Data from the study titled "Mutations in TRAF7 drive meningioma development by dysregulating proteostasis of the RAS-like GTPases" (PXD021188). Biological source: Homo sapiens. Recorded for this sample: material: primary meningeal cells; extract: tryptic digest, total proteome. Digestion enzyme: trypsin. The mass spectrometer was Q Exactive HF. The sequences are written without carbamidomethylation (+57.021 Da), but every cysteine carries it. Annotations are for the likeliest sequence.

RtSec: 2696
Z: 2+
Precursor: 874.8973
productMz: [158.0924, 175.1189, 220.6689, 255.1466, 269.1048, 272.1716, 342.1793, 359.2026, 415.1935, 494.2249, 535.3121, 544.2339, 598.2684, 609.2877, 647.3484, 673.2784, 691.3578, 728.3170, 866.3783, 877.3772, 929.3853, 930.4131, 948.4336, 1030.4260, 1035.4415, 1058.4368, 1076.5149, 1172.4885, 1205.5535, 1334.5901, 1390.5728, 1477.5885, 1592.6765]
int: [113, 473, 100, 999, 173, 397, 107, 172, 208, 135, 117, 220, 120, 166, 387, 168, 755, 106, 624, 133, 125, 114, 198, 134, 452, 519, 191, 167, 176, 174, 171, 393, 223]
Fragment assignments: 255.1466 (y2-NH3), 691.3578 (y7), 866.3783 (parent-NH3++), 1058.4368 (b8), 175.1189 (y1), 272.1716 (y2), 1592.6765 (y14), 544.2339 (b4), 415.1935 (b3), 1076.5149 (y10), 1205.5535 (y11), 1334.5901 (y12), 359.2026 (y3), 1390.5728 (b12), 673.2784 (b5), 1172.4885 (b10), 929.3853 (b7), 158.0924 (y1-NH3), 342.1793 (y3-NH3)
Top hit: REEEEQQEGGFASPR
Posterior probability: 99%
Mass error: +2.2 ppm | Intensity explained: 69% | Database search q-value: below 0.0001 | Protein match: E3 ubiquitin-protein ligase UHRF1 (UHRF1, Q96T88) | Precursor neutral mass: 1747.780 Da | Residues the ladder does not order: F11-A12